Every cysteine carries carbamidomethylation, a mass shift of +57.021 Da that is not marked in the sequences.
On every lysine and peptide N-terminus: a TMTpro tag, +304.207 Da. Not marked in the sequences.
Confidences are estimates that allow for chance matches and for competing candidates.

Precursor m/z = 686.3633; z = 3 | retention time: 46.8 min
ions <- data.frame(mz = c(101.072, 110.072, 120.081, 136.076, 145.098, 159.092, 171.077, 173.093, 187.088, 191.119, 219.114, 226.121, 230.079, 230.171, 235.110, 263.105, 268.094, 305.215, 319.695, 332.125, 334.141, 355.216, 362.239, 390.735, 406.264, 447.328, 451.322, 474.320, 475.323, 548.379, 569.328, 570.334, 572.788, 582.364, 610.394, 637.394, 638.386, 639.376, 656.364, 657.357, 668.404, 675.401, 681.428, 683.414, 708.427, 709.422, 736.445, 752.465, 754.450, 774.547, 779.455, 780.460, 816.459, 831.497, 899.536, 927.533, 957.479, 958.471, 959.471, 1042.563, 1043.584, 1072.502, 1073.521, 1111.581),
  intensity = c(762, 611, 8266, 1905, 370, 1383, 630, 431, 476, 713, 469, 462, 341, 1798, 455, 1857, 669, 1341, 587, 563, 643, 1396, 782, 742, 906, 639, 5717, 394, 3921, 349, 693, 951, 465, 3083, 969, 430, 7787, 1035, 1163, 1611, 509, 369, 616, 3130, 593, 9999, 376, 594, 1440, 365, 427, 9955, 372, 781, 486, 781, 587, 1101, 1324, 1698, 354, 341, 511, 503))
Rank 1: GLYAAFDCTATMK (confidence 99%)
Modifications: only the fixed ones
Chemical formula: C79[13C]14H147N17[15N]4O26S2
Monoisotopic mass: 2056.0619 Da
Mass error: +3.0 ppm
Explained intensity: 72%
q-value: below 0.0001
Measured neutral mass: 2056.068 Da
Order not fixed by the main ion series: C8-T9
Fragment matches:
120.081  imm F
136.076  imm Y
145.098  internal-TA-CO
173.093  internal-TA
191.119  internal-AF-CO
219.114  internal-AF
235.110  internal-YA
263.105  internal-FD
305.215  tag ion
334.141  internal-AFD
362.239  b1
447.328  a2
451.322  y1
475.323  b2
582.364  y2
610.394  a3
638.386  b3
681.428  a4
683.414  y3
709.422  b4
736.445  y4-H2O
752.465  a5
754.450  y4
780.460  b5
899.536  a6
927.533  b6
1042.563  b7

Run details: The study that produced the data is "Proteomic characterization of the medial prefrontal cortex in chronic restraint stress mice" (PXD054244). The analysed material came from Mus musculus. Proteins were digested with trypsin. Spectra from Orbitrap Fusion Lumos.